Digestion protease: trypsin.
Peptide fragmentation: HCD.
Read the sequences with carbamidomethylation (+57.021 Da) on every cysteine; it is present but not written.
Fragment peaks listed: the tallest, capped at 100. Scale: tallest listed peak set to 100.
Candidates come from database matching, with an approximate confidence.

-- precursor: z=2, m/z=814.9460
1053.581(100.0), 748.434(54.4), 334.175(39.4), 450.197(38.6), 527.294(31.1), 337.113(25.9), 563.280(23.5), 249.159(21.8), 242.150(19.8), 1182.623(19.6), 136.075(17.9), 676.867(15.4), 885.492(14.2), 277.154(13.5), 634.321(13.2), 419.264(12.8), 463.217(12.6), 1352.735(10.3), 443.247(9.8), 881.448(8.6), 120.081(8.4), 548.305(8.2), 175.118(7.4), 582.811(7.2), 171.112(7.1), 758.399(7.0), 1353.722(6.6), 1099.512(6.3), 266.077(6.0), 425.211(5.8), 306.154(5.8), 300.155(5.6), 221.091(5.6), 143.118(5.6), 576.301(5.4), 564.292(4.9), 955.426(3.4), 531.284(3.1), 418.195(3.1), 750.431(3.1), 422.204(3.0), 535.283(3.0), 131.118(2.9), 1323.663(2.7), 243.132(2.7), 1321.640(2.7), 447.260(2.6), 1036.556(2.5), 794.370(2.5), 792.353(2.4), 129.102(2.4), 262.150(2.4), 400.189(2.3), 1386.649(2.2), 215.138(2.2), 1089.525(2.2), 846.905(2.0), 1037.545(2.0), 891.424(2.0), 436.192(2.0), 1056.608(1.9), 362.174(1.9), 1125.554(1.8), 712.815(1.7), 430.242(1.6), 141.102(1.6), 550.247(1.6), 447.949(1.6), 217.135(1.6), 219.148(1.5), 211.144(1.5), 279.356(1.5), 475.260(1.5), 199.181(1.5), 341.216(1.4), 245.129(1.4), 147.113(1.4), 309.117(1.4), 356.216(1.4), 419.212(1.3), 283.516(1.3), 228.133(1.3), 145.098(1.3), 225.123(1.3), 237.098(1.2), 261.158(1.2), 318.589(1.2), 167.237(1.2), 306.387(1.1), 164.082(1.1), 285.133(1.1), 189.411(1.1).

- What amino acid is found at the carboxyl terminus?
  The residue is arginine (R).

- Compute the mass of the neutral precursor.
  1627.877 Da. Working: subtract the proton mass 1.00728 from the m/z, then multiply by 2.

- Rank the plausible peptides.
  LYGLEPAHPLLYSR 0.99

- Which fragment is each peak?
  {"immonium Y": 136.08, "int GL-28": 143.12, "int GL": 171.11, "y1": 175.12, "int PL": 211.14, "int LE-28": 215.14, "int YG": 221.09, "int LE-18": 225.12, "int LE": 243.13, "a2": 249.16, "y2": 262.15, "b2": 277.15, "int GLE": 300.16, "int PAH": 306.15, "b3": 334.18, "a4": 419.26, "y3": 425.21, "y7^2": 443.25, "b4": 447.26, "int YGLE": 463.22, "y9^2": 527.29, "a5": 548.31, "b5": 576.30, "y10-18^2": 582.81, "y12^2": 676.87, "y6": 748.43, "y13^2": 758.40, "b8": 881.45, "y7": 885.49, "y9-17": 1036.56, "y9": 1053.58, "y10": 1182.62, "y12": 1352.74}

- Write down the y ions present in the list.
  y1, y2, y3, y6, y7, y9, y10, y12 and y13.

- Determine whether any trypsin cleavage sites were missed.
  There are none.

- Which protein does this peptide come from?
  Probable fibrosin-1 (FBRS, Q9HAH7), residues 395 to 408.